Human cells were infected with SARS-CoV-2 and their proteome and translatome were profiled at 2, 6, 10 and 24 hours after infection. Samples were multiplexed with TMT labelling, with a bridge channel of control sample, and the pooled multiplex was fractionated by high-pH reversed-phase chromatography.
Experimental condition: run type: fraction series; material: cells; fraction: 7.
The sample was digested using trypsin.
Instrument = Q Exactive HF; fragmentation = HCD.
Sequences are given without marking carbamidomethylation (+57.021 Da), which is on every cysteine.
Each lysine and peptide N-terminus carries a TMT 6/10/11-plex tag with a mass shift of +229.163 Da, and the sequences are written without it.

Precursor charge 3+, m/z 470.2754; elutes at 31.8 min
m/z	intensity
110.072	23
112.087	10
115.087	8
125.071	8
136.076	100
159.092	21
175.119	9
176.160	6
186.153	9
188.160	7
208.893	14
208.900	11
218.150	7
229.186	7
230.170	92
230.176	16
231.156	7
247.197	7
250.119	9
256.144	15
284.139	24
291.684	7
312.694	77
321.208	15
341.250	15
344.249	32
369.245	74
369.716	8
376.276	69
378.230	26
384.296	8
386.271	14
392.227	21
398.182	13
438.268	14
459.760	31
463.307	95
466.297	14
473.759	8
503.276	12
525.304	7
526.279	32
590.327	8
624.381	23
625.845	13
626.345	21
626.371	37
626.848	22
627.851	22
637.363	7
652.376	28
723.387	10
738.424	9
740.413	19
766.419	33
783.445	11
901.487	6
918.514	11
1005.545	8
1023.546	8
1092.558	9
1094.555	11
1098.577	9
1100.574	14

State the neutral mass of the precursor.
That works out to 1407.804 Da: (m/z − 1.00728) × 3.

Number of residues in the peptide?
Residues: 7.

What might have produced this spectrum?
RPWNYSK, 0.99

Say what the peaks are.
* 376.28 = y1
* 463.31 = y2
* 626.37 = y3
* 740.41 = y4
* 1023.55 = y6
* 386.27 = b1
* 783.45 = b4
* 392.23 = b4++
* 473.76 = b5++
* 723.39 = y4-NH3
* 503.28 = y6-H2O++
* 466.30 = b2-NH3
* 652.38 = b3-NH3
* 766.42 = b4-NH3
* 398.18 = int PWN
* 112.09 = imm. R-NH3
* 136.08 = imm. Y
* 159.09 = imm. W
* 230.17 = cleaved tag